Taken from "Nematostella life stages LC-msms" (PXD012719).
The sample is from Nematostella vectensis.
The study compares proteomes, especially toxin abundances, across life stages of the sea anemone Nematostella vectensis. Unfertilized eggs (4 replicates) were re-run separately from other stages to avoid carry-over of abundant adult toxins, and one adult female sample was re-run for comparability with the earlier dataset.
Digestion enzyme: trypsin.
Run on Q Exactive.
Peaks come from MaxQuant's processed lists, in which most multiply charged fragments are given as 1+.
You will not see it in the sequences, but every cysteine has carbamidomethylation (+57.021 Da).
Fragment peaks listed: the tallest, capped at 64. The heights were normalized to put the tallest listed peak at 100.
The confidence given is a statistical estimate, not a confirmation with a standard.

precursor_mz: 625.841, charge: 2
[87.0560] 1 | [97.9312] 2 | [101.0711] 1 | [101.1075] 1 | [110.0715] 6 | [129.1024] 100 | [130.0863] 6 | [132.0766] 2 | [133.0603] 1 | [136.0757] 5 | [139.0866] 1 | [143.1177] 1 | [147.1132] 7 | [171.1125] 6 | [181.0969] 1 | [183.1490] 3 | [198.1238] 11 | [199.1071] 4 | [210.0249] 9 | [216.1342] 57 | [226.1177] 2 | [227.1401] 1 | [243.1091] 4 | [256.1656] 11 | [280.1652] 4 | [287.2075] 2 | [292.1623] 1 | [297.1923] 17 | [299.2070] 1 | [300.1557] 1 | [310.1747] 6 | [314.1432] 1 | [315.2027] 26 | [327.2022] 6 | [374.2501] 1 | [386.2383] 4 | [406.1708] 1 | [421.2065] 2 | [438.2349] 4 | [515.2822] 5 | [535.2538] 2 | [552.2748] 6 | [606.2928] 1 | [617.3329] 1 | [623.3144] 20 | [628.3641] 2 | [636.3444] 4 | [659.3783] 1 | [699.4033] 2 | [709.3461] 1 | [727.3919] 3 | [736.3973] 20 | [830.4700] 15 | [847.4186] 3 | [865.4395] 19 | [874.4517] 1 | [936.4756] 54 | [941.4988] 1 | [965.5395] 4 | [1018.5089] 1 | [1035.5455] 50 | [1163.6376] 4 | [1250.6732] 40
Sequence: SKVAELANQYK (99%)
Modified residues: none
Calculated monoisotopic mass: 1249.6667 Da
Share of listed intensity explained: 86%
Cleavages seen: 10 of 10
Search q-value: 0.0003
Species: Nematostella vectensis
Precursor neutral mass: 1249.667 Da
What each peak is: 147.1132 is y1 | 310.1747 is y2 | 438.2349 is y3 | 552.2748 is y4 | 623.3144 is y5 | 736.3973 is y6 | 865.4395 is y7 | 936.4756 is y8 | 1035.5455 is y9 | 1163.6376 is y10 | 216.1342 is b2 | 315.2027 is b3 | 386.2383 is b4 | 515.2822 is b5 | 628.3641 is b6 | 699.4033 is b7 | 941.4988 is b9 | 129.1024 is y1-H2O | 130.0863 is y1-NH3 | 292.1623 is y2-H2O | 421.2065 is y3-NH3 | 535.2538 is y4-NH3 | 606.2928 is y5-NH3 | 1018.5089 is y9-NH3 | 198.1238 is b2-H2O | 199.1071 is b2-NH3 | 297.1923 is b3-H2O | 287.2075 is a3 | 617.3329 is precursor-NH3 2+ | 1250.6732 is precursor | 143.1177 is internal-VA-CO | 171.1125 is internal-VA | 243.1091 is internal-NQ | 299.2070 is internal-KVA | 300.1557 is internal-VAE | 314.1432 is internal-ANQ | 406.1708 is internal-NQY | 87.0560 is N immonium | 101.0711 is Q immonium | 101.1075 is K immonium | 136.0757 is Y immonium